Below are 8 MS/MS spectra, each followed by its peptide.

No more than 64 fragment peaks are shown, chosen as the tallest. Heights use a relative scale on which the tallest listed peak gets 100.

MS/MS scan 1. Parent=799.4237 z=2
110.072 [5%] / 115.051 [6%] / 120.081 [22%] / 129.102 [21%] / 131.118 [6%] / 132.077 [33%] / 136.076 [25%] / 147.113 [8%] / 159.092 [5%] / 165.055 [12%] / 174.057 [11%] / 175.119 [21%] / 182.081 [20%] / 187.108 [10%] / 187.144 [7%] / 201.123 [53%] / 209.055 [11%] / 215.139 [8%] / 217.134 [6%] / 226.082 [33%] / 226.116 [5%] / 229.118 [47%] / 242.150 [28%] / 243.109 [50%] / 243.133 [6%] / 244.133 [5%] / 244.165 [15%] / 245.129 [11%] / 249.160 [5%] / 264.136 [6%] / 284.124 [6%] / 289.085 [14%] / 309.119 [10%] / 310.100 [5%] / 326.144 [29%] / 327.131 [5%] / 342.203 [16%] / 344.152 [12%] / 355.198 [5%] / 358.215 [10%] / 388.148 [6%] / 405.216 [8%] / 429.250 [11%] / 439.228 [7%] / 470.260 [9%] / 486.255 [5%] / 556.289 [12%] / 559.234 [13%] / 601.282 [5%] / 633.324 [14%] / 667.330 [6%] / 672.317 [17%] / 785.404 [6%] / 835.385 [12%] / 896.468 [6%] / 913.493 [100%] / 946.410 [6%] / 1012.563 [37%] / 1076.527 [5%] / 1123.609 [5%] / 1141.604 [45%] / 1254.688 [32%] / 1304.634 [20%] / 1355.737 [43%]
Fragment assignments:
m/z 175.119: y1+
m/z 556.289: y4+
m/z 913.493: y7+
m/z 1012.563: y8+
m/z 1141.604: y9+
m/z 1254.688: y10+
m/z 1355.737: y11+
m/z 243.109: b2+
m/z 896.468: y7-NH3+
m/z 226.082: b2-NH3+
m/z 326.144: b3-H2O+
m/z 327.131: b3-NH3+
m/z 439.228: b4-H2O+
m/z 187.144: internal TL-CO
m/z 201.123: internal EV-CO
m/z 215.139: internal TL
m/z 217.134: internal PF-CO
m/z 229.118: internal EV
m/z 243.133: internal LE
m/z 245.129: internal PF
m/z 342.203: internal LEV
m/z 358.215: internal PFI
m/z 429.250: internal PFIA
m/z 120.081: imm. F
m/z 136.076: imm. Y
Best hit: NQTLEVPFIAFYR
Estimated confidence: 99%
Other candidates: none
Order taken from the database: N1-Q2, P7-I9, A10-Y12

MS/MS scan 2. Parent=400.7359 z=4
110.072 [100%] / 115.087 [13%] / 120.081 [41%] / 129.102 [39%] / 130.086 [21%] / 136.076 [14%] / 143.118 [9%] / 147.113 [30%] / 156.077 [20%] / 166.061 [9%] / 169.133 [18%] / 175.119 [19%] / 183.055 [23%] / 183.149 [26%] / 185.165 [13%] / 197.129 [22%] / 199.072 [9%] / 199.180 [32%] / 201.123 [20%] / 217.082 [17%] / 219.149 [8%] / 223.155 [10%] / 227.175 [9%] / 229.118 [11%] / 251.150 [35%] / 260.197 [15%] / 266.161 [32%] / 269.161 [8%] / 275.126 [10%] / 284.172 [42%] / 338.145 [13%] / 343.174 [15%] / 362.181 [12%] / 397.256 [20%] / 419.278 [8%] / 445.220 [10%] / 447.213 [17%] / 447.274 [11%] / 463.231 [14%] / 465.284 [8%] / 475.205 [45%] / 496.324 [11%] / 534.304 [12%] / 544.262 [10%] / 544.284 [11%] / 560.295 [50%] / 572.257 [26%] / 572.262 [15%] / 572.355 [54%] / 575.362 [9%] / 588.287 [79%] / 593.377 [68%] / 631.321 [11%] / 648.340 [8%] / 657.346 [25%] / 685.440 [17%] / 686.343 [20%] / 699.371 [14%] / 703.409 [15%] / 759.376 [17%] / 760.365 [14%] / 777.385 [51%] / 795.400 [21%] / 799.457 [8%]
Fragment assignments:
m/z 147.113: y1+
m/z 284.172: y2+
m/z 397.256: y3+
m/z 496.324: y4+
m/z 593.377: y5+
m/z 795.400: b7+
m/z 129.102: y1-H2O+
m/z 130.086: y1-NH3+
m/z 266.161: y2-H2O+
m/z 362.181: b3-NH3+
m/z 463.231: b4-NH3+
m/z 648.340: b6-H2O+
m/z 777.385: b7-H2O+
m/z 447.274: internal PVIH
m/z 110.072: imm. H
Best hit: QLHTVSEVLPVIHK
Estimated confidence: 90%
Other candidates: none
Order taken from the database: Q1-E7, V8-L9

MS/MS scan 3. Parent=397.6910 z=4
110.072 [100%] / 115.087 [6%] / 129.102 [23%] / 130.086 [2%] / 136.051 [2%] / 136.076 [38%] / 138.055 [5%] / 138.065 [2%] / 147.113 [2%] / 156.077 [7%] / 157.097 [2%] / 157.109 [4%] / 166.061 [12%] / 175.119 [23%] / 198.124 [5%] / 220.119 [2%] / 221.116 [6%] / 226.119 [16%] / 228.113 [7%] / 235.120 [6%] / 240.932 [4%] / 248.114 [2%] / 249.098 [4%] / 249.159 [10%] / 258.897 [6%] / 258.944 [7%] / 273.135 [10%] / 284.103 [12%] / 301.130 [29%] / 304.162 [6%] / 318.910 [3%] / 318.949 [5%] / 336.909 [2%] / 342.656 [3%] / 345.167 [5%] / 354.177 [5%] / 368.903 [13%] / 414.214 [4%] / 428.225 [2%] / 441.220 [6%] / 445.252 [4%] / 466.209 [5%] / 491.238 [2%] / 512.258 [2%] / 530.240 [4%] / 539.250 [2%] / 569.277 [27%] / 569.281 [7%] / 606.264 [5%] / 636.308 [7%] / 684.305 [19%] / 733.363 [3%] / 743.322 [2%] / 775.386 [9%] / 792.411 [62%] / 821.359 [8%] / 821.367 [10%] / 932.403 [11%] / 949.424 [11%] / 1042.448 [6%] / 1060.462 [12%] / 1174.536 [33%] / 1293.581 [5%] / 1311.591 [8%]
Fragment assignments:
m/z 175.119: y1+
m/z 304.162: y2+
m/z 441.220: y3+
m/z 221.116: y3++
m/z 512.258: y4+
m/z 569.277: y5+
m/z 684.305: y6+
m/z 342.656: y6++
m/z 821.367: y7+
m/z 949.424: y8+
m/z 539.250: y9++
m/z 1174.536: y10+
m/z 1311.591: y11+
m/z 414.214: b3+
m/z 157.109: y1-H2O+
m/z 932.403: y8-NH3+
m/z 466.209: y8-H2O++
m/z 1060.462: y9-NH3+
m/z 1293.581: y11-H2O+
m/z 530.240: b9-NH3++
m/z 249.159: a2+
m/z 198.124: internal PQ-CO
m/z 226.119: internal PQ
m/z 235.120: internal HP
m/z 273.135: internal YH-CO
m/z 301.130: internal YH
m/z 354.177: internal PQQ
m/z 491.238: internal HPQQ
m/z 606.264: internal PQQHD
m/z 110.072: imm. H
m/z 136.076: imm. Y
Best hit: LYHPQQHDGAHER
Estimated confidence: 99%
Other candidates: none
Order taken from the database: L1-Y2

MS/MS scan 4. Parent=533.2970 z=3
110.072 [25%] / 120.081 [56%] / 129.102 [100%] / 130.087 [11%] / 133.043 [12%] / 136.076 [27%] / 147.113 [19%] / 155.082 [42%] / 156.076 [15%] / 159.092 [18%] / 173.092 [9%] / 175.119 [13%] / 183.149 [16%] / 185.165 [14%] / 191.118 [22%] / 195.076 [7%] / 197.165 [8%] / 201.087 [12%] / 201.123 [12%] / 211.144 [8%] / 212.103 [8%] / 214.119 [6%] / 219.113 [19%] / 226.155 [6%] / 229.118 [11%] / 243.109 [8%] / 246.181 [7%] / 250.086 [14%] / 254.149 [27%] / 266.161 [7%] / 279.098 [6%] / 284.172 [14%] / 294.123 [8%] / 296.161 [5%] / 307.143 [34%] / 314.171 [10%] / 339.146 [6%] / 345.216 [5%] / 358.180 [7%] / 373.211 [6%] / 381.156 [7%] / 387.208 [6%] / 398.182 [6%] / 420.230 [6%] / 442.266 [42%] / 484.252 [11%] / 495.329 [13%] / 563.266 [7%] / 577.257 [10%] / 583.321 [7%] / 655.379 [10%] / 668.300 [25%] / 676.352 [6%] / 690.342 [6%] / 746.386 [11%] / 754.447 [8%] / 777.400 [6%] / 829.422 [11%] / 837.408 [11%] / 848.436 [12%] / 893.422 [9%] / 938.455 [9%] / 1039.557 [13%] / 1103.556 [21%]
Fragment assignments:
m/z 147.113: y1+
m/z 284.172: y2+
m/z 484.252: y4+
m/z 583.321: y5+
m/z 746.386: y6+
m/z 893.422: y7+
m/z 1103.556: y9+
m/z 495.329: b5+
m/z 129.102: y1-H2O+
m/z 130.087: y1-NH3+
m/z 266.161: y2-H2O+
m/z 829.422: y7-CH4SO+
m/z 1039.557: y9-CH4SO+
m/z 110.072: imm. H
m/z 136.076: imm. Y
Best hit: KIPGVPIM[+15.9949]YVAEHK
Estimated confidence: 99%
Other candidates: none
Order taken from the database: K1-V5, P6-I7, A11-E12

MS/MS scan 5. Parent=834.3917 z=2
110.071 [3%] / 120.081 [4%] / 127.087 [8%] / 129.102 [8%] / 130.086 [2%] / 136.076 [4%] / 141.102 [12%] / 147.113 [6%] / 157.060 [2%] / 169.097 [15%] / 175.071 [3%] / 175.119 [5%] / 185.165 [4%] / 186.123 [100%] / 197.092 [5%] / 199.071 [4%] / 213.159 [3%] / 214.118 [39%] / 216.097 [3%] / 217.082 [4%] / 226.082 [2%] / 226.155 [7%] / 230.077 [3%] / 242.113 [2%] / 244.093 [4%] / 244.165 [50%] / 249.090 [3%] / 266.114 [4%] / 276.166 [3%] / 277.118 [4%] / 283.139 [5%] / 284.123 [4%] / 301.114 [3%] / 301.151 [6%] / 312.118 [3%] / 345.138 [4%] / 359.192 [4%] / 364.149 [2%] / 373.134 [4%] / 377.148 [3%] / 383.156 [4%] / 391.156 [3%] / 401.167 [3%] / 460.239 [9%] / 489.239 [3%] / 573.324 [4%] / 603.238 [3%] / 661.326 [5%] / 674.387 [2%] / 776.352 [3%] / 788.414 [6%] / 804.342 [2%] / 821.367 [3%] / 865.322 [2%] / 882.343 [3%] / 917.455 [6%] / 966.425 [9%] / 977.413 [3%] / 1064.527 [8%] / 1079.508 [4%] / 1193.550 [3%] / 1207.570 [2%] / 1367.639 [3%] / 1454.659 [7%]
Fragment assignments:
m/z 147.113: y1+
m/z 244.165: y2+
m/z 359.192: y3+
m/z 460.239: y4+
m/z 573.324: y5+
m/z 788.414: y7+
m/z 917.455: y8+
m/z 1064.527: y9+
m/z 1367.639: y12+
m/z 1454.659: y13+
m/z 214.118: b2+
m/z 301.151: b3+
m/z 129.102: y1-H2O+
m/z 130.086: y1-NH3+
m/z 226.155: y2-H2O+
m/z 197.092: b2-NH3+
m/z 283.139: b3-H2O+
m/z 284.123: b3-NH3+
m/z 186.123: a2+
m/z 157.060: internal SS-H2O
m/z 175.071: internal SS
m/z 199.071: internal SE-H2O
m/z 216.097: internal NT
m/z 217.082: internal SE
m/z 226.082: internal EN-H2O
m/z 244.093: internal EN
m/z 277.118: internal EF
m/z 345.138: internal ENT
m/z 364.149: internal SEF
m/z 120.081: imm. F
Best hit: NVSSSEFENTITDPK
Estimated confidence: 99%
Other candidates: none
Order taken from the database: N1-V2, S4-E6, N9-T10

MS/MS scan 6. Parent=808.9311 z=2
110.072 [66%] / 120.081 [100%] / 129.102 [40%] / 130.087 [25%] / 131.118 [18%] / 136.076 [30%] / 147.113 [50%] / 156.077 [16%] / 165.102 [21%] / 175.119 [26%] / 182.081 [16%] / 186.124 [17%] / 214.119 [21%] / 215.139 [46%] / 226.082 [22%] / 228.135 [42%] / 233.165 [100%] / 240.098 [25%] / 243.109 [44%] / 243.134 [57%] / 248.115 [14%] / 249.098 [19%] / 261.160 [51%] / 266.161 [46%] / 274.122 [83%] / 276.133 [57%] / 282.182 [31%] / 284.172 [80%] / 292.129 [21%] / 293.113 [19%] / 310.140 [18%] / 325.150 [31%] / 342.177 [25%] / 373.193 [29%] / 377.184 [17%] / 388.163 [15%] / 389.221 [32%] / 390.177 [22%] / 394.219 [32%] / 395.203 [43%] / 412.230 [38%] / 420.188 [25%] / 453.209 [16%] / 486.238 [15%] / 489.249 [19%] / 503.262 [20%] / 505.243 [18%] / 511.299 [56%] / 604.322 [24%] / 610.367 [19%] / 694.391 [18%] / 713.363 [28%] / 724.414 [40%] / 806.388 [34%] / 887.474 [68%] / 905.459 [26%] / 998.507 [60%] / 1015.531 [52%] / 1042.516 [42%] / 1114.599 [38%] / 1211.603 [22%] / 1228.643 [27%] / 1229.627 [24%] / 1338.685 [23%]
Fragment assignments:
m/z 147.113: y1+
m/z 284.172: y2+
m/z 412.230: y3+
m/z 511.299: y4+
m/z 610.367: y5+
m/z 724.414: y6+
m/z 887.474: y7+
m/z 1015.531: y8+
m/z 1114.599: y9+
m/z 1228.643: y10+
m/z 261.160: b2+
m/z 389.221: b3+
m/z 503.262: b4+
m/z 129.102: y1-H2O+
m/z 130.087: y1-NH3+
m/z 266.161: y2-H2O+
m/z 394.219: y3-H2O+
m/z 395.203: y3-NH3+
m/z 998.507: y8-NH3+
m/z 486.238: b4-NH3+
m/z 713.363: b6-NH3+
m/z 233.165: a2+
m/z 186.124: internal NV-CO
m/z 214.119: internal NV
m/z 228.135: internal VQ
m/z 243.109: internal QN
m/z 276.133: internal FQ
m/z 292.129: internal QY
m/z 342.177: internal QNV
m/z 377.184: internal YNV
m/z 390.177: internal FQN
m/z 489.249: internal FQNV
m/z 505.243: internal NVQY
m/z 110.072: imm. H
m/z 120.081: imm. F
m/z 136.076: imm. Y
Best hit: IFQNVQYNVVQHK
Estimated confidence: 99%
Other candidates: none
Order taken from the database: I1-F2

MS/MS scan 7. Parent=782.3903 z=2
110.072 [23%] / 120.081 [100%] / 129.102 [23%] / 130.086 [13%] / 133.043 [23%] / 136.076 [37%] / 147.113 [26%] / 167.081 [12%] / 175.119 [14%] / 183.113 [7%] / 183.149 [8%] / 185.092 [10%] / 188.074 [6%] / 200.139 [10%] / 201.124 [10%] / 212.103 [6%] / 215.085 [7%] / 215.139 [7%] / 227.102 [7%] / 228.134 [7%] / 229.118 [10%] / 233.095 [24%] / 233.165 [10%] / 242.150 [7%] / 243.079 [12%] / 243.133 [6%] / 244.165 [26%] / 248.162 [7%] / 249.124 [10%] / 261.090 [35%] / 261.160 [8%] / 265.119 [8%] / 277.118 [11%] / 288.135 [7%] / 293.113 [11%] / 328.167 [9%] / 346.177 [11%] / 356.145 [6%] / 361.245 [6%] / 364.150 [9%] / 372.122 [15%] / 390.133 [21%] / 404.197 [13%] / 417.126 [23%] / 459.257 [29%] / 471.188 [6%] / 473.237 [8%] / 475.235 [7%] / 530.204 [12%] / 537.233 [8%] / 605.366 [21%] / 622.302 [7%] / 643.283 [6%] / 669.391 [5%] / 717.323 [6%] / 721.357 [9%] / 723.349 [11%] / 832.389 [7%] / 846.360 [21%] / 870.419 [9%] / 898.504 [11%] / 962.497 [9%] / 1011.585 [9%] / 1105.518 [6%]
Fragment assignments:
m/z 147.113: y1+
m/z 537.233: y4+
m/z 721.357: y6+
m/z 962.497: y8+
m/z 261.090: b2+
m/z 390.133: b3+
m/z 129.102: y1-H2O+
m/z 130.086: y1-NH3+
m/z 832.389: y7-NH3+
m/z 898.504: y8-CH4SO+
m/z 473.237: y8-NH3++
m/z 1011.585: y9-CH4SO+
m/z 243.079: b2-H2O+
m/z 372.122: b3-H2O+
m/z 471.188: b4-H2O+
m/z 233.095: a2+
Best hit: EMEVIIQALNM[+15.9949]EK
Estimated confidence: 99%
Other candidates: none
Order taken from the database: E1-M2, V4-I5, I6-Q7, A8-L9, N10-E12

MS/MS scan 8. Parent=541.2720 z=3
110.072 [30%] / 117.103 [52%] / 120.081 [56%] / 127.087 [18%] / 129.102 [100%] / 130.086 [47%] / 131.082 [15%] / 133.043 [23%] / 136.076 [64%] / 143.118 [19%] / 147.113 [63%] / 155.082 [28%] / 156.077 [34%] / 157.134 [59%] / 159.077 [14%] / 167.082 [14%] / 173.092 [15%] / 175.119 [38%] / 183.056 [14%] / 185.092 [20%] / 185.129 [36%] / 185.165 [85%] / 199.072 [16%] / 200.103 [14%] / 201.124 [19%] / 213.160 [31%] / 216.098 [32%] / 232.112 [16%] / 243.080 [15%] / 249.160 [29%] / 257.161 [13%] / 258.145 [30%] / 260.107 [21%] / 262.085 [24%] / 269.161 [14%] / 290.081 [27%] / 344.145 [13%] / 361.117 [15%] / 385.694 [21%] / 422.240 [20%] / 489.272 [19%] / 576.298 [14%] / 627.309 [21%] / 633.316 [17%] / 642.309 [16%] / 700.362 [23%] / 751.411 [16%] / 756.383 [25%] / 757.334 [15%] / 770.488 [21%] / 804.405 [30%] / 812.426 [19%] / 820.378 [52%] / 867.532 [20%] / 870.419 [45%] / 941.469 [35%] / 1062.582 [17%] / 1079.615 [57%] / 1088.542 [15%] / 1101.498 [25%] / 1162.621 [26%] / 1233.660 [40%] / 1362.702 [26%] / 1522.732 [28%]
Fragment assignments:
m/z 147.113: y1+
m/z 422.240: y3+
m/z 1162.621: y10+
m/z 1233.660: y11+
m/z 1362.702: y12+
m/z 1522.732: y13+
m/z 260.107: b2+
m/z 129.102: y1-H2O+
m/z 130.086: y1-NH3+
m/z 257.161: y2-H2O+
m/z 258.145: y2-NH3+
m/z 870.419: b8-NH3+
m/z 232.112: a2+
m/z 361.117: internal C[+57.0215]EA
m/z 120.081: imm. F
m/z 133.043: imm. C(cam)
Best hit: VC[+57.0215]EATGLRPTDFQK
Estimated confidence: 90%
Other candidates: none
Order taken from the database: T5-D11, F12-Q13

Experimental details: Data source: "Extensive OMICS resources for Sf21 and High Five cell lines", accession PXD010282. The study covers Spodoptera frugiperda and Trichoplusia ni. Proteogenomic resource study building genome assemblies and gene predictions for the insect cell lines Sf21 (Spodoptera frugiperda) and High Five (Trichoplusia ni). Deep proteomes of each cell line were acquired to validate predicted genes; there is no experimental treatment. Digest: trypsin. Multiply charged fragments may be listed at their singly charged m/z, since the data were charge-deconvoluted.